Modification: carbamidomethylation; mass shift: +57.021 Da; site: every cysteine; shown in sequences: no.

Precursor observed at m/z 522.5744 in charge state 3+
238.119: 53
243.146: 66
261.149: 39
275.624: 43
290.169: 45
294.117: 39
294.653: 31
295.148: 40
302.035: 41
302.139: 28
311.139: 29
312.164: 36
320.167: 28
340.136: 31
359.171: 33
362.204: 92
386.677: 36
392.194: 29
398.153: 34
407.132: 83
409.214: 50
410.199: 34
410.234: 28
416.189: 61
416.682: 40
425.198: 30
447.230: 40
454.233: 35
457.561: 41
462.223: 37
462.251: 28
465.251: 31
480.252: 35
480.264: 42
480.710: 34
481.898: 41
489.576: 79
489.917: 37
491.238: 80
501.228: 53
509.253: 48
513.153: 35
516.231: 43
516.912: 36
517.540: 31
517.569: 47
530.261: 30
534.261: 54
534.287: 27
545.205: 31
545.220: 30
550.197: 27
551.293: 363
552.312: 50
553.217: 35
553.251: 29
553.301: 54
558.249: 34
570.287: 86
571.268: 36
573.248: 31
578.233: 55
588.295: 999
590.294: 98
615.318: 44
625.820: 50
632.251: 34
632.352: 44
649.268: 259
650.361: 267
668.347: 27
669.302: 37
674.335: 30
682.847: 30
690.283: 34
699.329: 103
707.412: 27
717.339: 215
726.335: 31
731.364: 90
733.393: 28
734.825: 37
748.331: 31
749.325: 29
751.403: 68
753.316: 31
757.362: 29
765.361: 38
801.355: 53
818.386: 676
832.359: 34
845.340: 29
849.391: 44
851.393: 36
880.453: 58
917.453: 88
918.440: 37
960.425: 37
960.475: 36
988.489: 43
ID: NKS[Phospho]PAAVTEPETNK 99%
Mods: phosphorylation on S3
Formula: C62H105N18O27P
Calculated monoisotopic mass: 1564.7134 Da
Error: -7.7 ppm
Cleavages seen: 10 of 13
Protein: Katanin p60 ATPase-containing subunit A1 (KATNA1, O75449)
Measured neutral mass: 1564.701 Da
Order not shown by the fragments: S3-P4, T12-K14
Fragment matches: 362.204 y3, 491.238 y4, 588.295 y5, 294.653 y5 2+, 717.339 y6, 359.171 y6 2+, 818.386 y7, 917.453 y8, 988.489 y9, 530.261 y10 2+, 726.335 y13 2+, 243.146 b2, 578.233 b5, 649.268 b6, 748.331 b7, 849.391 b8, 425.198 b8 2+, 570.287 y5-H2O, 571.268 y5-NH3, 699.329 y6-H2O, 801.355 y7-NH3, 312.164 b3-H3PO4, 409.214 b4-H3PO4, 480.252 b5-H3PO4, 551.293 b6-H3PO4, 632.251 b6-NH3, 650.361 b7-H3PO4, 751.403 b8-H3PO4, 832.359 b8-NH3, 416.189 b8-H2O 2+, 416.682 b8-NH3 2+, 880.453 b9-H3PO4, 960.425 b9-H2O, 480.710 b9-H2O 2+, 489.917 p-H3PO4 3+, 516.912 p-NH3 3+, 407.132 internal S[Phospho]PAA

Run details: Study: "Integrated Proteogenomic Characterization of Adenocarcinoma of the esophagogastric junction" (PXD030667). Derived from Homo sapiens. Proteolytic enzyme: trypsin. The peptides were measured on autoflex.